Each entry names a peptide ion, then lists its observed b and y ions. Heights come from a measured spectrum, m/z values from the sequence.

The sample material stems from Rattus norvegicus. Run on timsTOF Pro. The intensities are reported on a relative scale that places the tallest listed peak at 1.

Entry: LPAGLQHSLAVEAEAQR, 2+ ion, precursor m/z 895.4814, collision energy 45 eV
717.404,0.94 b(7)
802.405,0.32 y(7)
986.527,0.31 y(9)
1210.617,1.00 y(11)
1216.668,0.86 b(12)

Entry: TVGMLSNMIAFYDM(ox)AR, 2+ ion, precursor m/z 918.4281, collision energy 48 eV
201.123,0.78 b(2)
246.156,0.71 y(2)
258.145,0.67 b(3)
389.185,0.41 b(4)
502.269,0.44 b(5)
589.301,0.51 b(6)
703.344,0.09 b(7)
818.350,0.17 y(6)
834.385,0.71 b(8)
889.387,1.00 y(7)
947.469,0.41 b(9)
1002.471,0.92 y(8)
1133.512,0.42 y(9)
1247.555,0.37 y(10)
1334.587,0.48 y(11)
1447.671,0.18 y(12)

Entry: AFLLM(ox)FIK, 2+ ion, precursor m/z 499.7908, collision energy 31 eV
219.113,0.61 b(2)
260.197,0.98 y(2)
407.265,0.83 y(3)
554.301,0.85 y(4)
592.316,0.10 b(5)
667.385,0.71 y(5)
780.469,1.00 y(6)
927.537,0.71 y(7)

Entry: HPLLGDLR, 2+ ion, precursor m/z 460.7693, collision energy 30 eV
235.119,0.39 b(2)
288.203,0.96 y(2)
348.203,0.32 b(3)
403.230,0.45 y(3)
460.251,0.40 y(4)
461.287,0.27 b(4)
518.309,0.19 b(5)
573.336,0.71 y(5)
633.336,0.18 b(6)
686.420,0.42 y(6)
746.420,0.05 b(7)
783.472,1.00 y(7)

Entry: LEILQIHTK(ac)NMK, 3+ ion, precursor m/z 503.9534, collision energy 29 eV
243.134,0.34 b(2)
278.153,0.57 y(2)
392.196,0.40 y(3)
457.250,0.51 y(7)^2
521.279,0.72 y(8)^2
562.302,0.36 y(4)
577.821,0.36 y(9)^2
616.854,0.49 b(10)^2
634.363,0.41 y(10)^2
663.349,0.42 y(5)
682.374,0.50 b(11)^2
698.884,0.57 y(11)^2
800.408,1.00 y(6)
913.492,0.36 y(7)
1041.551,0.30 y(8)
1154.635,0.11 y(9)